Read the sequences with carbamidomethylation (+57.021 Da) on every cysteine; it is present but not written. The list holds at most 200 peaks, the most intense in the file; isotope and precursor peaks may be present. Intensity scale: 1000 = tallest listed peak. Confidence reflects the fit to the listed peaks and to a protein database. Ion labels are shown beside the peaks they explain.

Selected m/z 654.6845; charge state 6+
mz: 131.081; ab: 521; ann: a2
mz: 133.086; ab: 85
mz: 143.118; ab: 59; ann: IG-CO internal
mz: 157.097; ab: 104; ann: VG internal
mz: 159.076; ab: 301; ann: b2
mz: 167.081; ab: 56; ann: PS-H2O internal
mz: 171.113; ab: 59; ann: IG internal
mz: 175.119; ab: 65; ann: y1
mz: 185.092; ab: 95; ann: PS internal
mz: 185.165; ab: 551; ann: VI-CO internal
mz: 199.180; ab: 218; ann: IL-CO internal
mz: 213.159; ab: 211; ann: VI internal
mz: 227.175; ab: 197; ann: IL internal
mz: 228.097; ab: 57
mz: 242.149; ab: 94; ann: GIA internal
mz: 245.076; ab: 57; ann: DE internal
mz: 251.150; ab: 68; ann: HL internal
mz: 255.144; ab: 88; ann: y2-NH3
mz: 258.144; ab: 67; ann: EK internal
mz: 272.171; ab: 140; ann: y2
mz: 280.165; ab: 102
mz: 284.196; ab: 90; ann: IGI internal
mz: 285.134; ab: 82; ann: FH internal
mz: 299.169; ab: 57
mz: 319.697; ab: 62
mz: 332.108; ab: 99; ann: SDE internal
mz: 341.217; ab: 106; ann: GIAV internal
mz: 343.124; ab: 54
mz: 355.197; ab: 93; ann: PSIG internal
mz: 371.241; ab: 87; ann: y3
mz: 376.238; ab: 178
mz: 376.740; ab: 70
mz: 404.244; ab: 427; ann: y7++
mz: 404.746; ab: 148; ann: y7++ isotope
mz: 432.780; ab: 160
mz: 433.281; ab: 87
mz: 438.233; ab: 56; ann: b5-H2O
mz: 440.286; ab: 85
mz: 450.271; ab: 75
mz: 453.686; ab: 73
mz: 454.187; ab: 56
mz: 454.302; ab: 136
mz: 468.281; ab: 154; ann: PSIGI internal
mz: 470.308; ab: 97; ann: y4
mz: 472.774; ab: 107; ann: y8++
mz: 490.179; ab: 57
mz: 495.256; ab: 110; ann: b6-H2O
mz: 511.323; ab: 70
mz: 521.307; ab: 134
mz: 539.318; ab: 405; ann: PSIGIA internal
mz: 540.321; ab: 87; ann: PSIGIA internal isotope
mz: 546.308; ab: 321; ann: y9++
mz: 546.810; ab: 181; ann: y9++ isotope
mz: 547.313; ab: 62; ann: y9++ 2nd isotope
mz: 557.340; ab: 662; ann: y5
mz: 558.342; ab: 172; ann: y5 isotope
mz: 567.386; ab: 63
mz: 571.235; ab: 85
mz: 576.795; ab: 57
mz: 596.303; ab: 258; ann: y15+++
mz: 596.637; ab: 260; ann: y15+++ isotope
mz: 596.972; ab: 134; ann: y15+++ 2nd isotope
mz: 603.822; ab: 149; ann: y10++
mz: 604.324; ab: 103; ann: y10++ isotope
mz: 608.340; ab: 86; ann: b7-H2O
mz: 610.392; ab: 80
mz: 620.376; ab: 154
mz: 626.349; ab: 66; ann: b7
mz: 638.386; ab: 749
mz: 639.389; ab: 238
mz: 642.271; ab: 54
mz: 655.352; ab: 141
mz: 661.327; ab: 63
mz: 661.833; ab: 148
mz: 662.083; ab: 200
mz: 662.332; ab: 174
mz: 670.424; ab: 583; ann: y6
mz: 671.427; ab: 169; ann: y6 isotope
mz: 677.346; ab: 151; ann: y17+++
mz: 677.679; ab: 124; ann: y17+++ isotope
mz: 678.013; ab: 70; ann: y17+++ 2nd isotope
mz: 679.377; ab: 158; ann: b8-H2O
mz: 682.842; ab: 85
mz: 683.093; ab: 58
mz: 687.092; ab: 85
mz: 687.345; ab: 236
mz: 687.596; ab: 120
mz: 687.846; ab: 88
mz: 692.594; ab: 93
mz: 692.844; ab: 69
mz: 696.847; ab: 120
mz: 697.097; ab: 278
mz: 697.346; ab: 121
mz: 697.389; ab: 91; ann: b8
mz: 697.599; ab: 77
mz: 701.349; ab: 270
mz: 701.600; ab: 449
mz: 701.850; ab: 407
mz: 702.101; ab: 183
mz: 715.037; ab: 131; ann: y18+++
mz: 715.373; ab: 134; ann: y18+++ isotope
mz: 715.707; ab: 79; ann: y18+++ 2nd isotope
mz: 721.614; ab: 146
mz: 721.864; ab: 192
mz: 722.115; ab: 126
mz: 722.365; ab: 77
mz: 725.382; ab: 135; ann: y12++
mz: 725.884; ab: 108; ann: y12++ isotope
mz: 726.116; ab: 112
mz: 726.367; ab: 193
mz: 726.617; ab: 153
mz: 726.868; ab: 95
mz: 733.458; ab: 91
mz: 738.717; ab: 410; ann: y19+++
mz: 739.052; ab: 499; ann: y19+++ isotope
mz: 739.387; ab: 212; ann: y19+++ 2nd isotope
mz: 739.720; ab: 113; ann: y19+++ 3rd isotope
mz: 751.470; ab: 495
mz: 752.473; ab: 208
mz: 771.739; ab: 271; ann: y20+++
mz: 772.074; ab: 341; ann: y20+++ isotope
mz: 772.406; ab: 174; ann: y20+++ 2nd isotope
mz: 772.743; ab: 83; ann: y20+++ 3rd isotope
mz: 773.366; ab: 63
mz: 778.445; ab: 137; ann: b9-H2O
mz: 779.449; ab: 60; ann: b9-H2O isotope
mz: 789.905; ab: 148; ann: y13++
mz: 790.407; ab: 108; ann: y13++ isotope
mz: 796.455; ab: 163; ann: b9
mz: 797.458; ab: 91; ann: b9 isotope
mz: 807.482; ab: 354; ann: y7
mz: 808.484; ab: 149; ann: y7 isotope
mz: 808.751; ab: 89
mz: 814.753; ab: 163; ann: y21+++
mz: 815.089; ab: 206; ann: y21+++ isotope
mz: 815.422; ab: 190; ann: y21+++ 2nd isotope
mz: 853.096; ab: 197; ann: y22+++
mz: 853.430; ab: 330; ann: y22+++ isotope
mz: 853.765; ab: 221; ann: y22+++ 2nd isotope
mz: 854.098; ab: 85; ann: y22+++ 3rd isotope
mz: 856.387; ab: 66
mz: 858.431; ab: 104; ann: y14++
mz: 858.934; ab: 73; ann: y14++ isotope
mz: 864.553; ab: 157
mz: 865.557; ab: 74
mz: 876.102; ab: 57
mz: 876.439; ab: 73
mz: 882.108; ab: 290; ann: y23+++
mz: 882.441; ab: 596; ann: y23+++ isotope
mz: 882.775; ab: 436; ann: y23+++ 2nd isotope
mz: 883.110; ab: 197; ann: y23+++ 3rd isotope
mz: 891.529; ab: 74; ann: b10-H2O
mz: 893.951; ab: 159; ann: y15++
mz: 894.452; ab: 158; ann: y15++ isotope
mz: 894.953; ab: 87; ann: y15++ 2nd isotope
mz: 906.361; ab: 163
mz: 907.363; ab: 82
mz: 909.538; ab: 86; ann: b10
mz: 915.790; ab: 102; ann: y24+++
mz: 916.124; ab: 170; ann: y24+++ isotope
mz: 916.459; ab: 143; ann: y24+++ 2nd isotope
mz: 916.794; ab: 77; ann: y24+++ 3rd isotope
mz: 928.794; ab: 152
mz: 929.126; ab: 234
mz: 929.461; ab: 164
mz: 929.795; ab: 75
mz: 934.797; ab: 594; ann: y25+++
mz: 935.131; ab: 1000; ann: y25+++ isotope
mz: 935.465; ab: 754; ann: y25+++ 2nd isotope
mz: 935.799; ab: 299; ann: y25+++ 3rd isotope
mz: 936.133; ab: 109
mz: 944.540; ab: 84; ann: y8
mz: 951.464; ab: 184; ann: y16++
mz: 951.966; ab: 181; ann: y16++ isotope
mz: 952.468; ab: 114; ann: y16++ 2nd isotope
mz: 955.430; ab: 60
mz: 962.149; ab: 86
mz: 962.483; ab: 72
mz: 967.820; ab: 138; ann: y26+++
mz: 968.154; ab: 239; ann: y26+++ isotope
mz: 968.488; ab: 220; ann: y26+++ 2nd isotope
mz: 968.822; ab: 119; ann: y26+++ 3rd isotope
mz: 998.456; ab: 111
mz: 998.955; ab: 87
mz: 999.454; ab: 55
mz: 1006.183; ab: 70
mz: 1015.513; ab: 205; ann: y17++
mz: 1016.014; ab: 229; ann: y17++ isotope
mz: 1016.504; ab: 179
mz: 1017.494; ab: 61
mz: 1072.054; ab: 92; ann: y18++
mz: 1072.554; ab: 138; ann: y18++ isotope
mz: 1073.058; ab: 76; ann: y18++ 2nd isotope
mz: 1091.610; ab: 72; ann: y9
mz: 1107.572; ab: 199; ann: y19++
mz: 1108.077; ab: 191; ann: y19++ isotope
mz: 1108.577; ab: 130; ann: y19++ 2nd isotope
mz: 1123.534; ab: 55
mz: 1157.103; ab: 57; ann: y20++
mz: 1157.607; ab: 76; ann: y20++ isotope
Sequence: SAPSIGIAVILVGTSDEVAIKDAHEKDDFHHLSVVPR
Confidence in the match: 99%
Modified residues: none | Elemental formula: C174H280N48O55 | Mass error: +1.1 ppm | Matched intensity: 67% | Source protein: Glutamate receptor ionotropic, NMDA 2B (Grin2b, Q01097) | Location: 31-67 | Species: Mus musculus | Residues the ladder does not order: S1-A2, P3-I7, K26-D27

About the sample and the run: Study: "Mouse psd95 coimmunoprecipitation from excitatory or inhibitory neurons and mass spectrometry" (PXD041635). In terms of species, the sample is from Mus musculus. Recorded for this sample: genotype: PSD95-GFP knock-in, Cre in CaMKII excitatory neurons; neuron type: excitatory; extract: GFP nanobody pull-down of PSD95 complexes. Cleavage enzyme: trypsin. The instrument was LTQ, and the fragmentation method was HCD.